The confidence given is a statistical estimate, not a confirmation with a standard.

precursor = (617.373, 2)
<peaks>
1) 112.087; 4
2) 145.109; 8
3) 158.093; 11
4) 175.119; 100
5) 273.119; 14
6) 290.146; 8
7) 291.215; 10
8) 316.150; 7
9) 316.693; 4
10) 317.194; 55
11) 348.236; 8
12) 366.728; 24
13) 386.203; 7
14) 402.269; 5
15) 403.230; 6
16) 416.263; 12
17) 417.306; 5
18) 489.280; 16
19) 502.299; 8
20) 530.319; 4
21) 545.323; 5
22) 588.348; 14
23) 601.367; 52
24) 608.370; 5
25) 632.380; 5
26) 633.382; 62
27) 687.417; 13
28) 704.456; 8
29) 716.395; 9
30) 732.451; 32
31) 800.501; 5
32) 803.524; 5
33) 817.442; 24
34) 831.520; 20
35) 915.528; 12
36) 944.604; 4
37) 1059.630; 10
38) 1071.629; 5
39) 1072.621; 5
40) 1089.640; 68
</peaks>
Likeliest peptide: [iTRAQ4plex]-K[iTRAQ4plex]TDVVIDR
Conf.: high
Modifications: an iTRAQ 4-plex tag on the N-terminus and an iTRAQ 4-plex tag on K1 | Formula: C48[13C]6H96N14[15N]2O16 | Cleavages seen: 7 of 7 | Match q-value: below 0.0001 | Protein match: Normal mucosa of esophagus-specific gene 1 protein (Nmes1, Q810Q5)
Fragment ions: 112.087 = imm. R-NH3, 145.109 = tag ion, 158.093 = y1-NH3, 175.119 = y1, 273.119 = y2-NH3, 290.146 = y2, 316.150 = internal-TDV, 366.728 = b4²⁺, 386.203 = y3-NH3, 403.230 = y3, 416.263 = b5²⁺, 417.306 = b1, 502.299 = y4, 530.319 = b7²⁺, 601.367 = y5, 608.370 = precursor-H2O²⁺, 633.382 = b3, 704.456 = a4, 716.395 = y6, 732.451 = b4, 803.524 = a5, 817.442 = y7, 831.520 = b5, 944.604 = b6, 1059.630 = b7

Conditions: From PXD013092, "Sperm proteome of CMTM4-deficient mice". The sample comes from Mus musculus. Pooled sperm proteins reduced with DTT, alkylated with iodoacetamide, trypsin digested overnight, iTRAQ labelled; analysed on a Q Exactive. Conditions of this sample: material: sperm; itraq mix: Cmtm4 knockout and wild type. enzyme=trypsin. The mass spectrometer was Q Exactive.